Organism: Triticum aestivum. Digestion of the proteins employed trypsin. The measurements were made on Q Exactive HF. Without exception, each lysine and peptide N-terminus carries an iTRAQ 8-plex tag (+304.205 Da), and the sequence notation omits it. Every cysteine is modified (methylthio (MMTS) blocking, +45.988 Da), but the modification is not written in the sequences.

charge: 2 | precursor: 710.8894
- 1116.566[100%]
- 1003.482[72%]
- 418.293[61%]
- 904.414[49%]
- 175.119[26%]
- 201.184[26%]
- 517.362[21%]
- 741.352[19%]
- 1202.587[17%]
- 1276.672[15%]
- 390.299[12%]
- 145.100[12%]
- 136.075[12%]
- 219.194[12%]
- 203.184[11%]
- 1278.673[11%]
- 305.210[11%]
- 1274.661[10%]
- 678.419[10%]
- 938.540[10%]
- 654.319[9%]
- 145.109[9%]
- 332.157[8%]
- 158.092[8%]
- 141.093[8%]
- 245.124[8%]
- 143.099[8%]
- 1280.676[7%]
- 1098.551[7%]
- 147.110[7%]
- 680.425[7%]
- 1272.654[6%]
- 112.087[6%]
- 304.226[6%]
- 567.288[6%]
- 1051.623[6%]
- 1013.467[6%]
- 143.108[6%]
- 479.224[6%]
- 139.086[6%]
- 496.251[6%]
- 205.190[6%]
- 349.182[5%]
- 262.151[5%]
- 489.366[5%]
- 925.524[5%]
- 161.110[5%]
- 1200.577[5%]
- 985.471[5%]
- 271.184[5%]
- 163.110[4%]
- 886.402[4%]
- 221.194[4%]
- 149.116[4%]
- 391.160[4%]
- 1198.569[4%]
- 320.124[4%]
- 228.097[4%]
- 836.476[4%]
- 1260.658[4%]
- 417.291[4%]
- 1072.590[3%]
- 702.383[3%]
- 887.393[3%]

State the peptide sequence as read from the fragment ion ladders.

With a charge of 2+, the precursor at m/z 710.8894 amounts to 1419.764 Da as a neutral molecule.

y series (read from the C-terminus; start 19.018, water plus a proton):
y1 175.119: +156.101 = R
y2 262.151: +87.032 = S
y3 349.182: +87.031 = S
y4 496.251: +147.069 = F
y5 567.288: +71.037 = A
y6 654.319: +87.031 = S
y7 741.352: +87.033 = S
y8 904.414: +163.062 = Y
y9 1003.482: +99.068 = V
Intact peptide (MH+) less the final y ion: 417.29 = L/I with the terminal +304.21

b-ion series, N-terminus onward, starting at 1.007 (a proton):
b1 418.293: +417.286 = L/I with the terminal +304.21
b2 517.362: +99.069 = V
b3 680.425: +163.063 = Y
b ion 925.524: +245.099 = a mass that would fit M + N
b ion 1072.590: +147.066 = F
Subtracting water and the last b ion from MH+: 330.17 = a stretch of undetermined residues

Match: LVYSSAFSSR, calculated mass 1419.766 Da. Note that the steps do not separate L from I.

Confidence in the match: 0.99
Peak assignments:
112.087 → R-NH3 immonium
136.075 → Y immonium
158.092 → y1-NH3
175.119 → y1
245.124 → y2-NH3
262.151 → y2
305.210 → tag ion
332.157 → y3-NH3
349.182 → y3
390.299 → a1
418.293 → b1
479.224 → y4-NH3
489.366 → a2
496.251 → y4
517.362 → b2
567.288 → y5
654.319 → y6
680.425 → b3
702.383 → precursor-NH3²⁺
741.352 → y7
836.476 → b5-H2O
886.402 → y8-H2O
887.393 → y8-NH3
904.414 → y8
925.524 → b6
985.471 → y9-H2O
1003.482 → y9
1072.590 → b7